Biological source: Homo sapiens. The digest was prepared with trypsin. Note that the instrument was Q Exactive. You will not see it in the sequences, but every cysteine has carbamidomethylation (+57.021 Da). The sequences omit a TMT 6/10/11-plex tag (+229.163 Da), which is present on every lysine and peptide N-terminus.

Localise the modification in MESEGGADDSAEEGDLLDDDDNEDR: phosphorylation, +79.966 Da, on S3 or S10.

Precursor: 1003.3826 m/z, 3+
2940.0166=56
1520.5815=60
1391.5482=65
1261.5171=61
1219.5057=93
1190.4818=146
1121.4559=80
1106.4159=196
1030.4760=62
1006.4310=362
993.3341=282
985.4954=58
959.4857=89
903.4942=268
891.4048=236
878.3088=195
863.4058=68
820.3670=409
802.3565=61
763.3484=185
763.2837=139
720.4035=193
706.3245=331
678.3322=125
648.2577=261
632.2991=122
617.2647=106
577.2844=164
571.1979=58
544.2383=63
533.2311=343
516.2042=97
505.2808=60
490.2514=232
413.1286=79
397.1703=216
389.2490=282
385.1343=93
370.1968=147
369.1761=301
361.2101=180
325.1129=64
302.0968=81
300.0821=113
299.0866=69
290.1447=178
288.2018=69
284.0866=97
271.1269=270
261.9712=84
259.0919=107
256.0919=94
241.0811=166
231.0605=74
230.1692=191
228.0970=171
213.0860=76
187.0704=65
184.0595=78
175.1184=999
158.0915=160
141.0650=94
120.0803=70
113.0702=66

Take b4 at 706.3245, b6 at 820.3670 and b8 at 1006.4310: this evidence fits S10 and not S3. S10 is the site: MESEGGADDS[+79.9663]AEEGDLLDDDDNEDR.

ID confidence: 99%
Peak identities: y1 175.1184 | y2 290.1447 | y4 533.2311 | y5 648.2577 | y6 763.2837 | y7 878.3088 | y8 993.3341 | y9 1106.4159 | y10 1219.5057 | y12 1391.5482 | y13 1520.5815 | b1 361.2101 | b2 490.2514 | b3 577.2844 | b4 706.3245 | b5 763.3484 | b6 820.3670 | b7 891.4048 | b8 1006.4310 | b9 1121.4559 | y1-NH3 158.0915 | y4-NH3 516.2042 | b6-H2O 802.3565 | b10-H3PO4 1190.4818 | b11-H3PO4 1261.5171 | a4 678.3322 | a7 863.4058 | EG internal 187.0704 | DD internal 231.0605 | EE-H2O internal 241.0811 | EE internal 259.0919 | ADD internal 302.0968 | intact tag 230.1692